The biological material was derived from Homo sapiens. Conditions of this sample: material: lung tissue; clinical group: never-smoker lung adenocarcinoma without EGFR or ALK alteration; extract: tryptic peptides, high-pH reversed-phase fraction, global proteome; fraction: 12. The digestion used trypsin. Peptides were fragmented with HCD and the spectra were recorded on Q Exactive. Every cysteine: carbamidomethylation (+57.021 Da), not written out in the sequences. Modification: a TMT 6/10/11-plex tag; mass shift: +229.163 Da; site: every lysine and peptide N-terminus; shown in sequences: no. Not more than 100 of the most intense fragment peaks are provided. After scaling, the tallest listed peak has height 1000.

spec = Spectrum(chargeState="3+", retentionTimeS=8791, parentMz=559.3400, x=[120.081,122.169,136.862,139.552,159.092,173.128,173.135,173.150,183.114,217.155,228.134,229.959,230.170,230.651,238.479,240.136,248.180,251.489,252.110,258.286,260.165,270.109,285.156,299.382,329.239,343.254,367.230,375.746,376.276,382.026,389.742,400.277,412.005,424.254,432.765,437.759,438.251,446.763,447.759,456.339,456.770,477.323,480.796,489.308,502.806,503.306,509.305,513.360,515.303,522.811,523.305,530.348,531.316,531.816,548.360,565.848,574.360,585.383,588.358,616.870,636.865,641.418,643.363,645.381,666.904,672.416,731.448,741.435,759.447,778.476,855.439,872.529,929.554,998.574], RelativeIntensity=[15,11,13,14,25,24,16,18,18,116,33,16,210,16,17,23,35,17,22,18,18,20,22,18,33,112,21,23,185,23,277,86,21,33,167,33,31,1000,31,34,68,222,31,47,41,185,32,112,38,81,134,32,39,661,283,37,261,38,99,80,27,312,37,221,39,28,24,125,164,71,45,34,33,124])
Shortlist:
1. VALQHNLGIGGAVVV (0.99)
Modified residues: only the fixed ones; Calculated mass: 1674.9984 Da; Error: -0.1 ppm; Explained intensity: 58%; Bonds covered: 12 of 14; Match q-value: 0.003; From protein: Sterol carrier protein 2 (SCP2, P22307); Protein positions: 386-400; Organism: Homo sapiens; Measured neutral mass: 1674.998 Da; Cleavage: one end was not made by the enzyme
Marked peaks: [(217.155, "y2"), (228.134, "int NL"), (230.170, "whole tag"), (252.110, "int HN"), (285.156, "int NLG"), (329.239, "b1"), (389.742, "b5²⁺"), (400.277, "b2"), (437.759, "b6-H2O²⁺"), (438.251, "b6-NH3²⁺"), (446.763, "b6²⁺"), (503.306, "b7²⁺"), (513.360, "b3"), (522.811, "b8-H2O²⁺"), (523.305, "b8-NH3²⁺"), (531.816, "b8²⁺"), (588.358, "b9²⁺"), (616.870, "b10²⁺"), (636.865, "b11-NH3²⁺"), (641.418, "b4"), (645.381, "b11²⁺"), (778.476, "b5")]